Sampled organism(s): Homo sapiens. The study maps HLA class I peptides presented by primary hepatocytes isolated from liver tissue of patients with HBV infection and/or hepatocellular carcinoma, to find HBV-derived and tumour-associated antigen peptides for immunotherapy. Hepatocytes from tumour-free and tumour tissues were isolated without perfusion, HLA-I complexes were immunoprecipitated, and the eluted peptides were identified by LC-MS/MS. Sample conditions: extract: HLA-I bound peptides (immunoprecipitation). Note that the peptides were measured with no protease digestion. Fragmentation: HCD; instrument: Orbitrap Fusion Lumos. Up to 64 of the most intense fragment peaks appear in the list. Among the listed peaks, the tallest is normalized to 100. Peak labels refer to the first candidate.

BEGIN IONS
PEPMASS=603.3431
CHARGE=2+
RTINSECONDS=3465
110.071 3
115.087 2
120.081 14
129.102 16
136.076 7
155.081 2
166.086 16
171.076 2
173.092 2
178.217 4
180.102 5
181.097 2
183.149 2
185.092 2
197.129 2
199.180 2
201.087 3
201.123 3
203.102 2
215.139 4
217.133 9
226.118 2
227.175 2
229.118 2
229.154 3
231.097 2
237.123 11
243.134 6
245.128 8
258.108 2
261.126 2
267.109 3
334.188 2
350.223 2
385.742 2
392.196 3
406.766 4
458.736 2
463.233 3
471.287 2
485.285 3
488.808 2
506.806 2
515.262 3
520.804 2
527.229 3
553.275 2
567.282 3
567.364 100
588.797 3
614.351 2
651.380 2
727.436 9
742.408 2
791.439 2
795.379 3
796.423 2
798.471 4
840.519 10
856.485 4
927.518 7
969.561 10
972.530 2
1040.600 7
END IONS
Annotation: 166.086 is y1 | 237.123 is y2 | 614.351 is b5 | 727.436 is b6 | 840.519 is b7 | 969.561 is b8 | 485.285 is b8++ | 1040.600 is b9 | 520.804 is b9++ | 120.081 is Imm-F
Possible identities:
* KVKEEIIEAF (99%)
Calculated mass: 1204.6703 Da
Explained intensity: 24%
Protein match: Vasodilator-stimulated phosphoprotein (VASP, P50552)
Residues: 361-370
Order taken from the database: K1-E5